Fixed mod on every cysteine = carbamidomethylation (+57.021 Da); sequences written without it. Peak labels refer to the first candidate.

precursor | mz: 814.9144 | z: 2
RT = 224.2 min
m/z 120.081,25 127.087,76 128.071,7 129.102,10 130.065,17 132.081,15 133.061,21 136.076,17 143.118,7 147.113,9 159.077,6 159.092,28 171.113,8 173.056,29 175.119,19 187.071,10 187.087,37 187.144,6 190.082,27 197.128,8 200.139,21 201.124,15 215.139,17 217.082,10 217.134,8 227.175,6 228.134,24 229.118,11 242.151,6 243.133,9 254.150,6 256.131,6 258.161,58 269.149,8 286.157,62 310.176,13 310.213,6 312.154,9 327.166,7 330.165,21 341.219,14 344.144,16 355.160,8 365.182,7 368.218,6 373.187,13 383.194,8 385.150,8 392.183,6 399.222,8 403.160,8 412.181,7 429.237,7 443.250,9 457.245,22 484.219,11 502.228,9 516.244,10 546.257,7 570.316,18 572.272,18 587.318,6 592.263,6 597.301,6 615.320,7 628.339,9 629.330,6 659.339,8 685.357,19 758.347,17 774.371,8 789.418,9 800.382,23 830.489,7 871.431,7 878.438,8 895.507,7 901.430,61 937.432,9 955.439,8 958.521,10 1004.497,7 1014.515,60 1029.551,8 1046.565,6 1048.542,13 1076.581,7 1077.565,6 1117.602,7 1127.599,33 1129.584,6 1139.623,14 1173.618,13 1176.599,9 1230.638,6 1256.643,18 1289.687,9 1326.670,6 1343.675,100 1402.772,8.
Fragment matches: 147.11 (y1 +K), 310.18 (y2 +Y), 457.25 (y3 +F), 572.27 (y4 +D), 685.36 (y5 +L), 800.38 (y6 +D), 901.43 (y7 +T), 1014.52 (y8 +L), 1127.60 (y9 +L), 1256.64 (y10 +E), 1343.68 (y11 +S), 286.16 (b2 +VW), 373.19 (b3 +S), 502.23 (b4 +E), 615.32 (b5 +L), 129.10 (y1-H2O), 392.18 (y6-NH3²⁺), 484.22 (b4-H2O), 597.30 (b5-H2O), 258.16 (a2), 587.32 (a5), 187.14 (LT-CO internal), 197.13 (LT-H2O internal), 201.12 (DL-CO internal), 215.14 (LT internal), 217.08 (SE internal), 227.18 (LL internal), 229.12 (DL internal), 243.13 (EL internal), 312.15 (SEL-H2O internal), 330.17 (SEL internal), 344.14 (DLD internal), 385.15 (WSE-H2O internal), 403.16 (WSE internal), 443.25 (SELL internal), 516.24 (WSEL internal), 120.08 (imm. F), 136.08 (imm. Y), 159.09 (imm. W)
Peptide call: VWSELLTDLDFYK, probability 99%
Molecular formula: C78H113N15O23 | Monoisotopic mass: 1627.8134 Da | Bonds covered: 11 of 12 | Order not fixed by the main ion series: V1-W2

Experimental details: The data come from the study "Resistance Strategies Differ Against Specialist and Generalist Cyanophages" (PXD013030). Conditions of this sample: organism: Synechococcus; treatment: cyanophage infection. Enzymatic digestion was performed using trypsin. Note that the data were acquired on Q Exactive with HCD fragmentation.